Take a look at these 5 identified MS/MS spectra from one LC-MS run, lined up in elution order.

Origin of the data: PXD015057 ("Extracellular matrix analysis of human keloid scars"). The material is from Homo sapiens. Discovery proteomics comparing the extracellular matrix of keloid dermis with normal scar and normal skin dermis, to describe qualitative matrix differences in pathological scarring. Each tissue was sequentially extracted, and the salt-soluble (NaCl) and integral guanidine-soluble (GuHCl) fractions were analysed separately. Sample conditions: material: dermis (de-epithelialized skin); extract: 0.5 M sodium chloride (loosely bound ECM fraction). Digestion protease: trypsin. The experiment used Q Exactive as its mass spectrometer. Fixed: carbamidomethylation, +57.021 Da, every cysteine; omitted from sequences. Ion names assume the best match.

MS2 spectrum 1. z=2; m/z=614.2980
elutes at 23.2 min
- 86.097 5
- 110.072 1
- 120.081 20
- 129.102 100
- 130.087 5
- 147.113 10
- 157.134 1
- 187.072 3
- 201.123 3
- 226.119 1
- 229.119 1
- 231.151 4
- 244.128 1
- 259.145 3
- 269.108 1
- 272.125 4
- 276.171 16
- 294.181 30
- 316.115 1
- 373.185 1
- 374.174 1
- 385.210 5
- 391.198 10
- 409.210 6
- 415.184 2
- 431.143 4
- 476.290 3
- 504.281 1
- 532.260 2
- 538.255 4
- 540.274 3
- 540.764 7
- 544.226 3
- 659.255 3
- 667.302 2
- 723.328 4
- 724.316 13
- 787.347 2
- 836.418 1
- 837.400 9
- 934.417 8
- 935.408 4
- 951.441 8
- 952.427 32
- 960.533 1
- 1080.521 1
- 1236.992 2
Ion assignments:
147.11  y_1
1080.52  y_9
540.76  y_9^2+
276.17  b_2
129.10  y_1-H2O
130.09  y_1-NH3
259.15  b_2-NH3
935.41  b_8-NH3
120.08  immonium F
Suggested sequence: FKAYPSEEEK 0.90
Mods: none; Calculated mass: 1226.5819 Da; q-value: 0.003

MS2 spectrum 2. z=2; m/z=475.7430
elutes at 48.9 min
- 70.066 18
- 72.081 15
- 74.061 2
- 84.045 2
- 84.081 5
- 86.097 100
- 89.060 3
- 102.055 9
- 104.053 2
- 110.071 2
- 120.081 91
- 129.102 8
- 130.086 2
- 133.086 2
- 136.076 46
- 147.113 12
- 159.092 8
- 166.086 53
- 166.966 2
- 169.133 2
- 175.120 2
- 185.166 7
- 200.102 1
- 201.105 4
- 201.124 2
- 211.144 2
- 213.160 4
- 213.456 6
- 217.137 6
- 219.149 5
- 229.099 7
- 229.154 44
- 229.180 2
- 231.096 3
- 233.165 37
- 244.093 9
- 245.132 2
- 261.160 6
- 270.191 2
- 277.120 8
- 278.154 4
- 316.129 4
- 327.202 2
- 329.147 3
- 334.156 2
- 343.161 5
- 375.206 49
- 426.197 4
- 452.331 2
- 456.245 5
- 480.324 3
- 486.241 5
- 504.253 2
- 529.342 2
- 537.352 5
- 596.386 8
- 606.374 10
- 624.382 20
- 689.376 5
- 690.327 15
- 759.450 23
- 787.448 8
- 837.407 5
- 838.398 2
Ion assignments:
147.11  y_1
278.15  y_2
375.21  y_3
504.25  y_4
690.33  y_5
837.41  y_6
261.16  b_2
129.10  y_1-H2O
130.09  y_1-NH3
486.24  y_4-H2O
233.17  a_2
201.11  int PM-CO
229.10  int PM
316.13  int WE
334.16  int FW
70.07  immonium P
84.05  immonium E-H2O
84.08  immonium K-NH3
86.10  immonium L/I
102.06  immonium E
104.05  immonium M
120.08  immonium F
159.09  immonium W
Suggested sequence: LFWEPMK 0.99
Mods: none; Calculated mass: 949.4732 Da; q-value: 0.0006

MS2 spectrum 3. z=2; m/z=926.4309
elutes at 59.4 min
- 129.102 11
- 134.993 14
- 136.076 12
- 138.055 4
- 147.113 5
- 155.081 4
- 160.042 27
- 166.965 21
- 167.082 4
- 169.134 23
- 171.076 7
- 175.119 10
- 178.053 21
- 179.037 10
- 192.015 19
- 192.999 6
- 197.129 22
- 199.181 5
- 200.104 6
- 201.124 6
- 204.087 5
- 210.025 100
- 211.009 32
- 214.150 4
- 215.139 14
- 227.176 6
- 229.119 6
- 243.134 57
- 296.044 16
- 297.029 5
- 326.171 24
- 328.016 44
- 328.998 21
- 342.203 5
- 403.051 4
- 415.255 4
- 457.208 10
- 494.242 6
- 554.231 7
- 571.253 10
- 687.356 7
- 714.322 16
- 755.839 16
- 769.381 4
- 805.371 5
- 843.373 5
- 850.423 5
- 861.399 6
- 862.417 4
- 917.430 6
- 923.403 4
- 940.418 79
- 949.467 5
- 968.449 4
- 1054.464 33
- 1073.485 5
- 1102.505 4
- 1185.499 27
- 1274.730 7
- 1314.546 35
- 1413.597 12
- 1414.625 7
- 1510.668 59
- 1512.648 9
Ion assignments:
175.12  y_1
494.24  y_4
714.32  y_6
843.37  y_7
940.42  y_8
1054.46  y_9
1185.50  y_10
1314.55  y_11
1510.67  y_13
755.84  y_13^2+
805.37  y_14^2+
243.13  b_2
342.20  b_3
215.14  a_2
917.43  precursor-H2O^2+
169.13  int VP-CO
197.13  int VP
201.12  int EV-CO
229.12  int EV
326.17  int EVP
457.21  int PVEM
571.25  int PVEMN
136.08  immonium Y
Suggested sequence: LEVPVEMNPEGYMTSR 0.99
Mods: none; Calculated mass: 1850.8543 Da; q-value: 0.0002

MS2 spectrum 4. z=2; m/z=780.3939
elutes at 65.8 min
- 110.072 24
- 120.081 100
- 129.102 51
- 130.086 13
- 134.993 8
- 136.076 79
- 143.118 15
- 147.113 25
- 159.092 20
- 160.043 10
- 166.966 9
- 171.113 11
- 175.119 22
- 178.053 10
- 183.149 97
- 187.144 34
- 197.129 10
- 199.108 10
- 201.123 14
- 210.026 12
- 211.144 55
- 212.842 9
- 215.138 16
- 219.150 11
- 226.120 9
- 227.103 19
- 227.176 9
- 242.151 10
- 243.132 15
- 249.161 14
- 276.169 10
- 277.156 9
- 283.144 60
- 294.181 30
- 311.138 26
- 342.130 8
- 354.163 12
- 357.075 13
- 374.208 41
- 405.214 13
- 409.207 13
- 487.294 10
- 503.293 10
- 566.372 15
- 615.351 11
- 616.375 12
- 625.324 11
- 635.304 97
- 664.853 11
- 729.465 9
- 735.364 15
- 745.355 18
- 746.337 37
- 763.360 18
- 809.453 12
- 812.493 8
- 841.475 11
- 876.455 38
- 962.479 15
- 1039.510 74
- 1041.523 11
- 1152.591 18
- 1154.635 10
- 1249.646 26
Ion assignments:
147.11  y_1
294.18  y_2
409.21  y_3
635.30  y_5
763.36  y_6
1039.51  y_8
1152.59  y_9
1249.65  y_10
625.32  y_10^2+
311.14  b_2
129.10  y_1-H2O
130.09  y_1-NH3
276.17  y_2-H2O
277.16  y_2-NH3
745.36  y_6-H2O
746.34  y_6-NH3
283.14  a_2
183.15  int PI-CO
199.11  int PE-CO
211.14  int PI
226.12  int QP
227.10  int PE
242.15  int IQ
342.13  int PED
374.21  int YPI
405.21  int YIQ
487.29  int PIYI
615.35  int PIYIQ
120.08  immonium F
136.08  immonium Y
Suggested sequence: FYPIYIQPEDFK 0.99
Mods: none; Calculated mass: 1558.7708 Da; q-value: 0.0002

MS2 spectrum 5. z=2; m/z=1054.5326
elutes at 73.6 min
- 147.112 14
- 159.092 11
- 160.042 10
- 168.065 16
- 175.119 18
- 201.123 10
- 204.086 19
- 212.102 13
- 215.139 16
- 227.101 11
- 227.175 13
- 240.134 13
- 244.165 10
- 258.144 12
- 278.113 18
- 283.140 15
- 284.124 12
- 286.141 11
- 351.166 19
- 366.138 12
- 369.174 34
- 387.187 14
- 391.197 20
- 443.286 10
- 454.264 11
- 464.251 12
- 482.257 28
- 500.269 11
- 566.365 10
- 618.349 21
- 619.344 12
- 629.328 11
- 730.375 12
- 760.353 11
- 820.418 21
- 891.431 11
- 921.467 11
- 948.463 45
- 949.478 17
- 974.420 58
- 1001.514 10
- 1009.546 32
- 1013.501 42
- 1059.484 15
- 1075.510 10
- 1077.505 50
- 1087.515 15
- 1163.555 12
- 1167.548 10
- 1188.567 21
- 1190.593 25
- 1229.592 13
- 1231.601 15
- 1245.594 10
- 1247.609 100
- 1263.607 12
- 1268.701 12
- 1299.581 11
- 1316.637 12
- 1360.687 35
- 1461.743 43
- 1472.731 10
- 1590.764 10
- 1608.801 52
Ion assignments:
147.11  y_1
618.35  y_5
820.42  y_7
891.43  y_8
948.46  y_9
1077.51  y_10
1190.59  y_11
1247.61  y_12
1360.69  y_13
1461.74  y_14
1608.80  y_15
286.14  b_3
387.19  b_4
500.27  b_5
1059.48  y_10-H2O
1229.59  y_12-H2O
369.17  b_4-H2O
482.26  b_5-H2O
629.33  b_6-H2O
730.38  b_7-H2O
1472.73  b_15-H2O
258.14  a_3
201.12  int VT
215.14  int TI
Suggested sequence: EGVTIFTLGIEGASDTQLEK 0.90
Mods: none; Calculated mass: 2107.0685 Da; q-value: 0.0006